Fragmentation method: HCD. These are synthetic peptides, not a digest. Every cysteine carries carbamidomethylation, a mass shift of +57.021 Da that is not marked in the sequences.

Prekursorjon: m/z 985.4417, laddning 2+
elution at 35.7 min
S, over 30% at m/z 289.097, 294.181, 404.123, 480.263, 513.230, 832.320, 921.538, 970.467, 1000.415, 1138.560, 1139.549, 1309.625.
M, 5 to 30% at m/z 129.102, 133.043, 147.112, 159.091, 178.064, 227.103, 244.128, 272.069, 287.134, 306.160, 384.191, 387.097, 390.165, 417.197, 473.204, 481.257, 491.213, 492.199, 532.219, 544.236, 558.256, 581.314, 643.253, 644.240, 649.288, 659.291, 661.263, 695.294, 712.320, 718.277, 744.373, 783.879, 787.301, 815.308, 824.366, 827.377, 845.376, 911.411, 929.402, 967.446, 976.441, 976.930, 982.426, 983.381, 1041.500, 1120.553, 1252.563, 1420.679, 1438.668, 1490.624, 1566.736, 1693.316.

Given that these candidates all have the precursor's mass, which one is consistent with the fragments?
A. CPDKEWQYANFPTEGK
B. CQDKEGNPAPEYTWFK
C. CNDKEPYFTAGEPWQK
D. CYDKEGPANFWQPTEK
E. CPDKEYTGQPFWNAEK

B, namely CQDKEGNPAPEYTWFK. Matched b and y fragment ions: 1 for A, 21 for B, 2 for C, 2 for D and 1 for E.

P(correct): 99%
Fragment ions:
ion	m/z
y1	147.112
y2	294.181
y3	480.263
y4	581.314
y5	744.373
y7	970.467
y8	1041.500
y9	1138.560
y11	1309.625
y12	1438.668
y13	1566.736
y13 2+	783.879
b2	289.097
b3	404.123
b4	532.219
b5	661.263
b6	718.277
b7	832.320
b9	1000.415
b12 2+	695.294
b13	1490.624
y1-H2O	129.102
y9-H2O	1120.553
b2-NH3	272.069
b3-NH3	387.097
b5-H2O	643.253
b5-NH3	644.240
b7-NH3	815.308
b9-NH3	983.381
b9-NH3 2+	492.199
a1	133.043
parent-H2O 2+	976.441
parent-NH3 2+	976.930
PE internal	227.103
DK internal	244.128
PEY internal	390.165
PEYT internal	491.213
PAPEY internal	558.256
PEYTWF internal	824.366
immonium W	159.091